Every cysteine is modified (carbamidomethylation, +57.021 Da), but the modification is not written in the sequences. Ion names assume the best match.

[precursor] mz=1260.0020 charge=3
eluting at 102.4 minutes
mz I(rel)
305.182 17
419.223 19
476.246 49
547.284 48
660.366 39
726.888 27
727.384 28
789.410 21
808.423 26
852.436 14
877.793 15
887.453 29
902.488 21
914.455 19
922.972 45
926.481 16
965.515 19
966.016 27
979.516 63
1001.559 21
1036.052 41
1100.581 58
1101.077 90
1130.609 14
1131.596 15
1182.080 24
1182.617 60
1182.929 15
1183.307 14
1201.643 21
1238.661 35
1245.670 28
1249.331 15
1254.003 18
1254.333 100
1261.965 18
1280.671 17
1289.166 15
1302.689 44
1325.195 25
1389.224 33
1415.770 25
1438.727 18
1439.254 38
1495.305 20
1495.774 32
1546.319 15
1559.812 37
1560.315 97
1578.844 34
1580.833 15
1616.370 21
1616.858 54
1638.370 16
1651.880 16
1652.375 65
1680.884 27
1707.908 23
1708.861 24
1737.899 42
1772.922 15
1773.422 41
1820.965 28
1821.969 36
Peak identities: 305.18: y3 +ASK, 419.22: y4 +N, 476.25: y5 +G, 547.28: y6 +A, 660.37: y7 +L, 789.41: y8 +E, 902.49: y9 +L, 1001.56: y10 +V, 1130.61: y11 +E, 1201.64: y12 +A, 1302.69: y13 +T, 1415.77: y14 +L, 1578.84: y15 +Y, 1707.91: y16 +E, 1820.97: y17 +L, 726.89: b15 2+, 808.42: b16 2+ +Y, 887.45: b18 2+ +SA, 922.97: b19 2+ +A, 979.52: b20 2+ +I, 1036.05: b21 2+ +L, 1100.58: b22 2+ +E, 1238.66: b24 2+ +YL, 1289.17: b25 2+ +T, 1389.22: b27 2+ +AE, 1438.73: b28 2+ +V, 1495.31: b29 2+ +L, 1559.81: b30 2+ +E, 1616.37: b31 2+ +L, 1651.88: b32 2+ +A, 1772.92: b35 2+ +GNA, 1439.25: y29-H2O 2+, 1546.32: y31-NH3 2+, 1708.86: y34-NH3 2+, 914.46: b19-NH3 2+, 1280.67: b25-NH3 2+, 1254.00: precursor-H2O 3+, 1254.33: precursor-NH3 3+, 727.38: b15 2+ iso1, 1101.08: b22 2+ iso1, 1560.32: b30 2+ iso1, 1616.86: b31 2+ iso1, 1773.42: b35 2+ iso1, 1821.97: y17 iso1
Match: SRTTSHGRVGATAAVYSAAILEYLTAEVLELAGNASK - confident, 99%
Chemical formula: C164H269N47O55; Theoretical neutral mass: 3776.9697 Da; Error: +3.8 ppm; Share of listed intensity explained: 75%; Backbone bonds with an ion: 20 of 36; Source protein: Histone H2A.Z (H2AZ1, P0C0S5); Precursor neutral mass: 3776.984 Da

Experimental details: The analysed material came from Homo sapiens. Recorded for this sample: strain: U2OS; treatment: hydroxyurea; time: 2 h; extract: His10-SUMO-2 conjugate purification (denaturing). Proteins were cut into peptides with trypsin. Fragmentation was carried out by HCD.